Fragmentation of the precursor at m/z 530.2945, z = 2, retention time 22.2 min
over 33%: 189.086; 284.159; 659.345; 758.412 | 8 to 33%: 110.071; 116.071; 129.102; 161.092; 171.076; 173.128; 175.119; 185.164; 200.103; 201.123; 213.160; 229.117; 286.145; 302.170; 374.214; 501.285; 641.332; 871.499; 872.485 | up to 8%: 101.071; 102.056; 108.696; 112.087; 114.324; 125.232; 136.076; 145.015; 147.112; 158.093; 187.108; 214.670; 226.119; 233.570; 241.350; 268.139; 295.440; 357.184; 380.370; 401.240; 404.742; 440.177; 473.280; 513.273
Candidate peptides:
- TSIVEGVAQR, near certain, 99%
Mods: none; Formula: C44H78N14O16; Monoisotopic mass: 1058.5720 Da; Share of listed intensity explained: 80%; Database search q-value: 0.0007; Protein match: Chaperone ATPase (DASC09_013090, A0AAV5QGY0); Location: 220-229; Residues the ladder does not order: T1-S2, E5-G6, A8-Q9
Marked peaks:
y6: 659.345
y7: 758.412
b3-H2O: 284.159
b2: 189.086
y1: 175.119
a2: 161.092
int(IV-CO): 185.164
y8: 871.499
int(SI): 201.123
b3: 302.170
y3: 374.214
int(SI-CO): 173.128
int(VE): 229.117
b2-H2O: 171.076
int(IV): 213.160
y6-H2O: 641.332
int(AQ): 200.103
y4: 473.280
Q immonium: 101.071
y3-NH3: 357.184
y1-NH3: 158.093
b4: 401.240
R-NH3 immonium: 112.087
y5-NH3: 513.273
E immonium: 102.056

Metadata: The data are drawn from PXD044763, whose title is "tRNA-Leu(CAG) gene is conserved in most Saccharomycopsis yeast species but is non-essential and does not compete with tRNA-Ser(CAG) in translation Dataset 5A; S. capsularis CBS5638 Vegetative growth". Species: Saccharomycopsis capsularis. Experimental condition: strain: CBS5638; material: cells; time: 3 days (vegetative growth); medium: YPD agar. The protease here was trypsin. These are HCD spectra acquired on Q Exactive.